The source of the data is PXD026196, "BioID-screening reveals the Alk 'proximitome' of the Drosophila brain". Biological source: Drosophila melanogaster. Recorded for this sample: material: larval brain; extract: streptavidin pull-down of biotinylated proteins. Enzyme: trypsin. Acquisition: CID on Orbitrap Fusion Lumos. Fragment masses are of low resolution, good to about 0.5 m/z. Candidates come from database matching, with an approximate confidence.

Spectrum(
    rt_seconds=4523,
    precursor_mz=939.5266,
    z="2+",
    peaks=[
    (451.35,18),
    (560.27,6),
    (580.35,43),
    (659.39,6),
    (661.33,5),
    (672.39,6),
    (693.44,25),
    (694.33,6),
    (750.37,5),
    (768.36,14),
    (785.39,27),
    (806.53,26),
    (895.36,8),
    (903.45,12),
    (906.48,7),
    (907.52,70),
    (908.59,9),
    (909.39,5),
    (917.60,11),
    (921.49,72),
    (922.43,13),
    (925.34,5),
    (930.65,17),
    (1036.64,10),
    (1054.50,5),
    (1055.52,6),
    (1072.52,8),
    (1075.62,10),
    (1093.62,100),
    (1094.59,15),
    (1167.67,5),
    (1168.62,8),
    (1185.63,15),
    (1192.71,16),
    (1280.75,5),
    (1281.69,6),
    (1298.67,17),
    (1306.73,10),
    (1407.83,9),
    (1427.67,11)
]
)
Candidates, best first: {"IEDITNVGTELIEK[+304.2071]": "very strong"}
Elemental formula: C76[13C]7H141N17[15N]2O29
Precursor mass error: +3.6 ppm
Share of listed intensity explained: 67%
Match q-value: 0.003
Protein: Spectrin alpha chain (alpha-Spec, P13395)
Species: Drosophila melanogaster
Precursor neutral mass: 1877.039 Da
Order not shown by the fragments: I1-I4, T9-E10
Fragment annotation: 451.35 y(1) | 580.35 y(2) | 693.44 y(3) | 694.33 y(3) M+1 | 768.36 b(7)-NH3 | 785.39 b(7) | 806.53 y(4) | 917.60 y(5)-H2O | 925.34 b(9)-H2O | 930.65 precursor-H2O^2 | 1036.64 y(6) | 1054.50 b(10)-H2O | 1055.52 b(10)-NH3 | 1072.52 b(10) | 1075.62 y(7)-H2O | 1093.62 y(7) | 1094.59 y(7) M+1 | 1167.67 b(11)-H2O | 1168.62 b(11)-NH3 | 1185.63 b(11) | 1192.71 y(8) | 1280.75 b(12)-H2O | 1281.69 b(12)-NH3 | 1298.67 b(12) | 1306.73 y(9) | 1407.83 y(10) | 1427.67 b(13)